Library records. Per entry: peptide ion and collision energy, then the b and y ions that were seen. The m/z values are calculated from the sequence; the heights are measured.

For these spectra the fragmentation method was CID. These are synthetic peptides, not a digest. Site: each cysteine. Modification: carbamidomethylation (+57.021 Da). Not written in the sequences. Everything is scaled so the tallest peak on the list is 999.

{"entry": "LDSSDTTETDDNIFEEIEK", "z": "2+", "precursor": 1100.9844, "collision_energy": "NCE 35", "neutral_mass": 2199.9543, "mz_array": [389.2395, 518.2820, 619.2570, 626.2906, 647.3246, 676.8145, 720.3046, 741.3358, 794.3931, 842.3834, 849.3472, 899.8969, 907.4771, 943.4129, 950.3949, 986.9289, 1021.5201, 1044.4424, 1065.4219, 1136.5470, 1180.4489, 1251.5740, 1294.4917, 1352.6216, 1407.5758, 1481.6642, 1554.6442, 1582.7119, 1683.7595, 1798.7865, 1812.7294, 1925.8135], "intensity_array": [80, 180, 70, 20, 170, 30, 60, 40, 599, 40, 110, 30, 70, 50, 110, 150, 210, 140, 230, 230, 130, 400, 40, 999, 180, 360, 70, 330, 220, 60, 50, 80], "ann": ["y3", "y4", "b6", "y10^2", "y5", "y11^2", "b7", "y12^2", "y6", "y14^2", "b8", "y15^2", "y7", "y16^2", "b9", "y17^2", "y8", "y18^2", "b10", "y9", "b11", "y10", "b12", "y11", "b13", "y12", "b14", "y13", "y14", "y15", "b16", "b17"]}

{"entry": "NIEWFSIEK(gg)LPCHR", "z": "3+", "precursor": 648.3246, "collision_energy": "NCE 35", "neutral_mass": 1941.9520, "mz_array": [228.1343, 285.1343, 341.6763, 357.1768, 462.7452, 527.2665, 543.2562, 569.2613, 583.8086, 627.3246, 631.3142, 682.3453, 690.3246, 700.8588, 777.3566, 793.8984, 858.4197, 914.9618], "intensity_array": [100, 10, 10, 70, 20, 20, 40, 120, 40, 130, 50, 10, 10, 180, 10, 310, 999, 20], "ann": ["b2", "y4^2", "y5^2", "b3", "y6^2", "y7^2", "b4", "y4", "y8^2", "y9^2", "b9^2", "y5", "b5", "y10^2", "b6", "y11^2", "y12^2", "y13^2"]}

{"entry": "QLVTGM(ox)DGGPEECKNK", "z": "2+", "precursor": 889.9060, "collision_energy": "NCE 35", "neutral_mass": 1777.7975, "mz_array": [341.2183, 389.2507, 481.2240, 499.2875, 509.7347, 549.2814, 646.3229, 669.2767, 678.3239, 719.8005, 761.3498, 769.3347, 807.3665, 816.8533, 818.3713, 825.8767, 875.3928, 904.4193, 961.4407, 1018.4622, 1101.4882, 1133.4891, 1230.5306, 1280.5245, 1337.5460, 1438.5938, 1518.6562, 1537.6621, 1650.7462], "intensity_array": [79, 53, 53, 26, 79, 237, 79, 79, 184, 394, 263, 131, 105, 184, 53, 762, 105, 105, 53, 999, 79, 131, 79, 26, 79, 158, 53, 53, 26], "ann": ["b3", "y3", "y8^2", "b5", "y9^2", "y4", "b6", "y12^2", "y5", "y13^2", "b7", "y14^2", "y6", "b15^2", "b8", "y15^2", "b9", "y7", "y8", "y9", "b11", "y10", "b12", "y11", "y12", "y13", "b14", "y14", "y15"]}

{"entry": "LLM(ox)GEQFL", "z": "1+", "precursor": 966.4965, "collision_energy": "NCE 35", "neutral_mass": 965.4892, "mz_array": [374.2108, 407.2289, 431.2323, 560.2748, 593.2930, 688.3334, 740.3284, 835.4019, 853.4124], "intensity_array": [40, 30, 10, 160, 20, 480, 290, 999, 30], "ann": ["b3", "y3", "b4", "b5", "y5", "b6", "y6", "b7", "y7"]}

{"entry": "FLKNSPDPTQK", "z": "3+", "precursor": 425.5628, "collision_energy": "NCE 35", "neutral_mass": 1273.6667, "mz_array": [147.1128, 237.1396, 261.1598, 275.1714, 294.6530, 295.6685, 343.1794, 344.1949, 376.2191, 386.6954, 389.2547, 401.7083, 473.2718, 500.7585, 503.2976, 507.7644, 564.3064, 564.7878, 588.2988, 590.3297, 685.3515, 687.3824, 802.4094, 886.4265], "intensity_array": [20, 410, 250, 20, 10, 60, 420, 70, 60, 50, 30, 959, 999, 20, 40, 719, 380, 80, 120, 220, 80, 10, 120, 20], "ann": ["y1", "y4^2", "b2", "y2", "y5^2", "b5^2", "y6^2", "b6^2", "y3", "y7^2", "b3", "b7^2", "y4", "b9^2", "b4", "y9^2", "y10^2", "b10^2", "y5", "b5", "y6", "b6", "b7", "y8"]}

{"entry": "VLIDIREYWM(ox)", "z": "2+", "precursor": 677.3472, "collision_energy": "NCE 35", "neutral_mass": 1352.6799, "mz_array": [213.1598, 326.2438, 352.1326, 441.2708, 515.1959, 554.3548, 571.2710, 594.8242, 627.8130, 644.2385, 710.4559, 800.3396, 839.4985, 913.4236, 1002.5618, 1028.4506, 1141.5347, 1188.6411, 1254.6188], "intensity_array": [170, 80, 599, 220, 130, 100, 839, 40, 130, 90, 190, 490, 190, 260, 999, 659, 739, 569, 20], "ann": ["b2", "b3", "y2", "b4", "y3", "b5", "y8^2", "b9^2", "y9^2", "y4", "b6", "y5", "b7", "y6", "b8", "y7", "y8", "b9", "y9"]}

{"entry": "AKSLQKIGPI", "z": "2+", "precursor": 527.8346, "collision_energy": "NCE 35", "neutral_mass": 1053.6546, "mz_array": [200.1394, 229.1547, 286.1761, 287.1714, 328.2105, 328.7081, 385.2502, 399.2602, 400.2554, 413.7609, 428.2686, 462.2873, 492.3160, 655.4138, 656.4090, 768.4978, 769.4930, 826.5145, 855.5298, 923.5673], "intensity_array": [180, 999, 150, 60, 10, 20, 20, 50, 70, 30, 30, 190, 210, 220, 140, 240, 280, 140, 899, 10], "ann": ["b2", "y2", "y3", "b3", "y6^2", "b6^2", "b7^2", "y4", "b4", "b8^2", "y8^2", "b9^2", "y9^2", "y6", "b6", "y7", "b7", "b8", "y8", "b9"]}

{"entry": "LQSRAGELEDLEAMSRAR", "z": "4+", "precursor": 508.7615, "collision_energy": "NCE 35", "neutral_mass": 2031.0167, "mz_array": [242.1499, 243.1452, 346.1870, 371.6957, 410.7083, 428.2378, 430.8872, 467.2504, 485.2831, 489.2892, 492.7591, 524.7639, 550.2725, 568.6213, 589.2852, 597.6320, 640.3182, 645.8271, 742.3842], "intensity_array": [40, 10, 40, 10, 30, 20, 20, 40, 40, 70, 30, 80, 20, 10, 140, 999, 320, 50, 20], "ann": ["b2", "b4^2", "y6^2", "b7^2", "y7^2", "b8^2", "y11^3", "y8^2", "b4", "y4", "b9^2", "y9^2", "b10^2", "y15^3", "y10^2", "y16^3", "y17^3", "y11^2", "b7"]}

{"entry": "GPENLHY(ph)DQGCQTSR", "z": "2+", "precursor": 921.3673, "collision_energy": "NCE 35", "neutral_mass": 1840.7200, "mz_array": [284.1241, 363.1987, 398.1670, 476.2011, 491.2572, 511.2511, 597.7159, 648.3100, 651.2879, 666.2454, 676.2423, 708.3093, 722.7874, 740.2715, 779.8088, 790.7954, 834.3114, 836.3679, 844.3301, 891.3397, 892.8565, 951.3949, 1006.3666, 1134.4252, 1191.4467, 1194.4246, 1331.4834, 1351.4773, 1444.5675, 1479.5359, 1558.6105, 1580.5835, 1667.6156], "intensity_array": [20, 40, 50, 30, 50, 60, 30, 270, 70, 220, 20, 310, 60, 20, 739, 40, 60, 999, 250, 320, 160, 559, 619, 170, 30, 669, 649, 60, 100, 60, 80, 20, 40], "ann": ["b3", "y3", "b4", "y8^2", "y4", "b5", "y9^2", "b6", "y5", "y10^2", "b11^2", "y6", "y11^2", "b12^2", "y12^2", "b13^2", "b14^2", "y7", "y13^2", "b7", "y14^2", "y8", "b8", "b9", "b10", "y9", "y10", "b11", "y11", "b12", "y12", "b13", "b14"]}

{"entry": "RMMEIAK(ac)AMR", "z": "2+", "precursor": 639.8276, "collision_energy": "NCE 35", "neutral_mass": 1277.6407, "mz_array": [288.1489, 306.1594, 331.1617, 366.6802, 377.1966, 419.1894, 430.7366, 451.7330, 487.2515, 496.2568, 547.3021, 548.2319, 552.7718, 561.7770, 618.3392, 661.3160, 731.4233, 732.3531, 860.4658, 902.4587, 973.4958, 991.5063, 1104.5363, 1122.5469], "intensity_array": [50, 40, 140, 30, 120, 80, 30, 190, 130, 40, 160, 699, 80, 30, 500, 180, 999, 450, 270, 460, 599, 519, 629, 859], "ann": ["b2", "y2", "b5^2", "b6^2", "y3", "b3", "y7^2", "b7^2", "b8^2", "y8^2", "y4", "b4", "b9^2", "y9^2", "y5", "b5", "y6", "b6", "y7", "b7", "b8", "y8", "b9", "y9"]}